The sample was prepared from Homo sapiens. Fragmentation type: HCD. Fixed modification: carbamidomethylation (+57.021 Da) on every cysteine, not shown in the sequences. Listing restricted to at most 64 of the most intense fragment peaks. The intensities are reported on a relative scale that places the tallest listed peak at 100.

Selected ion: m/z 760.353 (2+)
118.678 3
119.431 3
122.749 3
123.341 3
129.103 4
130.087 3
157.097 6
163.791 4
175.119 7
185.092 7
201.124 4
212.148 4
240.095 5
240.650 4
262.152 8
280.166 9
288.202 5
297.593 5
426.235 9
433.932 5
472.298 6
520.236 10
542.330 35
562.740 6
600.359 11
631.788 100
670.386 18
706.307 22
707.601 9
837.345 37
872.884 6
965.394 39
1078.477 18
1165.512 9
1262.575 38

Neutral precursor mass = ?
1518.691 Da. Working: subtract the proton mass 1.00728 from the m/z, then multiply by 2.

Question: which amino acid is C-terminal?
Arginine (R).

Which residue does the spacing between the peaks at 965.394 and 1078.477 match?
Gap 113.083: leucine or isoleucine (L/I), residue mass 113.084.

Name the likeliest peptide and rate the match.
SGLPSLQMADEESR
Assignment confidence: 99%

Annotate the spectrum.
PS-CO internal 157.10
y1 175.12
PS internal 185.09
SL internal 201.12
y2 262.15
PSLQ internal 426.24
y4 520.24
y11²⁺ 631.79
y6 706.31
y7 837.35
y8 965.39
y9 1078.48
y10 1165.51
y11 1262.58

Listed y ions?
y1, y2, y4, y6, y7, y8, y9, y10 and y11.

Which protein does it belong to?
Prolactin (PRL, P01236), residues 179 to 192.

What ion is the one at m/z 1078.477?
mz=1078.477; ion=y9; description=the last 9 residues (LQMADEESR), charge 1+

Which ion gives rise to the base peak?
Ion y11²⁺ is the peak at m/z 631.788: the last 11 residues (PSLQMADEESR), charge 2+.